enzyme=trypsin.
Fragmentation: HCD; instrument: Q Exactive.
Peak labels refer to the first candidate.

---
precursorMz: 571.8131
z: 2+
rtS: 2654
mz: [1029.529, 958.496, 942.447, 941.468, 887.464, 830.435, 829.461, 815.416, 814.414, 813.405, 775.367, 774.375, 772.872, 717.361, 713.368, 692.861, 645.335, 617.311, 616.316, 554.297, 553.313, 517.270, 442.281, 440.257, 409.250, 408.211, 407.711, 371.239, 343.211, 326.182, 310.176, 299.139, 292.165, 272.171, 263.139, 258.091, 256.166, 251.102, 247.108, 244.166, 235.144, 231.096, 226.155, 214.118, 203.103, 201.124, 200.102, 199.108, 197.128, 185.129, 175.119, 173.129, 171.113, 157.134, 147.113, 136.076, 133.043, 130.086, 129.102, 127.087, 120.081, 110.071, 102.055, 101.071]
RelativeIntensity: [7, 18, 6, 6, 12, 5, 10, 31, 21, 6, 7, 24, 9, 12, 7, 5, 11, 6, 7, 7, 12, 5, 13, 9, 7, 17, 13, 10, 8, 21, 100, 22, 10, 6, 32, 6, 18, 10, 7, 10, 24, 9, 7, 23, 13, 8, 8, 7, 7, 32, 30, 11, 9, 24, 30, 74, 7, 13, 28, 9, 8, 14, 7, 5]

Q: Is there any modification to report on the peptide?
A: No reportable modification.

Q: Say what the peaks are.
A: 175.119 [y1 +R]; 517.270 [y4 +NVE]; 645.335 [y5 +Q]; 774.375 [y6 +E]; 887.464 [y7 +L]; 958.496 [y8 +A]; 1029.529 [y9 +A]; 185.129 [b2 +LA]; 256.166 [b3 +A]; 941.468 [y8-17]; 157.134 [a2]; 101.071 [imm. Q]; 102.055 [imm. E]

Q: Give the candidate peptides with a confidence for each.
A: LAALEQNVER, probability 99%

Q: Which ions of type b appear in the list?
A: b2 and b3.

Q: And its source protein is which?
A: Bromodomain adjacent to zinc finger domain protein 2A (BAZ2A, Q9UIF9, Homo sapiens), residues 1590 to 1599.

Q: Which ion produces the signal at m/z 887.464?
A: The identity of the m/z 887.464 peak is y7: the last 7 residues (LEQNVER), charge 1+.

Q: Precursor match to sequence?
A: The computed m/z is 571.8118; the error is therefore +2.2 ppm.